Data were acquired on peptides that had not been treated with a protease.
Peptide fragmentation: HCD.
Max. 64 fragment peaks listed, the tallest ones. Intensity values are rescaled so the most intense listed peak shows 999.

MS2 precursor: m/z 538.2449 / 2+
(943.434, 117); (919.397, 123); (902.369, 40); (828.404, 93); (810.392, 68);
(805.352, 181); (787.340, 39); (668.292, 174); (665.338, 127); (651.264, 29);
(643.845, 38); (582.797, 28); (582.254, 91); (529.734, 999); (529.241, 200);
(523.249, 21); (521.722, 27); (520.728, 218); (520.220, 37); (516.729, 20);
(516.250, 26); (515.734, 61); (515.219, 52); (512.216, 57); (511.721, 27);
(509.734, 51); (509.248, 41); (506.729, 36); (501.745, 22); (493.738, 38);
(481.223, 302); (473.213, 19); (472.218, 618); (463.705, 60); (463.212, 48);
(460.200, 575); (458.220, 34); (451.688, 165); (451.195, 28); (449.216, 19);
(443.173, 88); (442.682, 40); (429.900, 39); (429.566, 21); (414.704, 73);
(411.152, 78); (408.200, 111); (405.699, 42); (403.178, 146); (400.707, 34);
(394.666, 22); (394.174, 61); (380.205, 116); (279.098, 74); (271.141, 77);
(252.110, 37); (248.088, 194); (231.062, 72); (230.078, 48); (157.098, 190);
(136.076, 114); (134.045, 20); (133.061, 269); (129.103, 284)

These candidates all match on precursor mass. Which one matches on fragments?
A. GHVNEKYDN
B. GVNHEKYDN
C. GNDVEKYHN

B = GVNHEKYDN.

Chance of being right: 99%
What each peak is: 129.103 (a2) | 133.061 (y1) | 136.076 (imm(Y)) | 157.098 (b2) | 230.078 (y2-H2O) | 231.062 (y2-NH3) | 248.088 (y2) | 252.110 (int(NH)) | 271.141 (b3) | 279.098 (int(YD)) | 380.205 (a4) | 394.174 (y6-H2O++) | 394.666 (y6-NH3++) | 403.178 (y6++) | 405.699 (b7-H2O++) | 408.200 (b4) | 411.152 (y3) | 414.704 (b7++) | 451.195 (y7-H2O++) | 451.688 (y7-NH3++) | 460.200 (y7++) | 463.212 (b8-H2O++) | 463.705 (b8-NH3++) | 472.218 (b8++) | 509.248 (int(NHEK)) | 509.734 (y8++) | 520.220 (b5-NH3) | 529.241 (prec-H2O++) | 529.734 (prec-NH3++) | 651.264 (y5-NH3) | 665.338 (b6) | 668.292 (y5) | 787.340 (y6-H2O) | 805.352 (y6) | 810.392 (b7-H2O) | 828.404 (b7) | 902.369 (y7-NH3) | 919.397 (y7) | 943.434 (b8)